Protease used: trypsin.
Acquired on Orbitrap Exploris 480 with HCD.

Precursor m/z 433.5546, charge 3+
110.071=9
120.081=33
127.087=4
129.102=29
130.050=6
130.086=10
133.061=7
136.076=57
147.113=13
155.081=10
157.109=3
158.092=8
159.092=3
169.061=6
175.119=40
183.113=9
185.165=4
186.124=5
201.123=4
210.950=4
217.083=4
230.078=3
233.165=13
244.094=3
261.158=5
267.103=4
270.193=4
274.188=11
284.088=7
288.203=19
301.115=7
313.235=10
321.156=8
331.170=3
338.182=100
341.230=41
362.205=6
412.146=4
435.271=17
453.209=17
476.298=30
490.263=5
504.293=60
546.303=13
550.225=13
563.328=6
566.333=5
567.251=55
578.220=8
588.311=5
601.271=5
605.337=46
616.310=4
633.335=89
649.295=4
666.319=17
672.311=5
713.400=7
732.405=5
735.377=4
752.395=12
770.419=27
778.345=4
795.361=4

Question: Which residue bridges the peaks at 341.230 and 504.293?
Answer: The peaks are 163.063 apart, matching tyrosine (Y) with residue mass 163.063.

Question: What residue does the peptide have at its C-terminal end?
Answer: It is arginine (R).

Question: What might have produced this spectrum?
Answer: {"RLAYEVNDYR": "very strong"}

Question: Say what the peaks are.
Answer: y2+ at 338.182, b5+ at 633.335, b4+ at 504.293, Imm-Y at 136.076, y4+ at 567.251, a5+ at 605.337, b3+ at 341.230, y1+ at 175.119, a4+ at 476.298, y5+ at 666.319, y3+ at 453.209, y4-NH3+ at 550.225, a3+ at 313.235, y2-NH3+ at 321.156, y1-NH3+ at 158.092, b6+ at 732.405, b2-NH3++ at 127.087, b2+ at 270.193, b5-NH3+ at 616.310, y6+ at 795.361, y5-NH3+ at 649.295, y1-H2O+ at 157.109, internal-ND at 230.078

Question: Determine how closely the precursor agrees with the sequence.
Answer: Theory gives m/z 433.5544; the error is then +0.4 ppm.

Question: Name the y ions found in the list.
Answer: y1, y2, y3, y4, y5 and y6.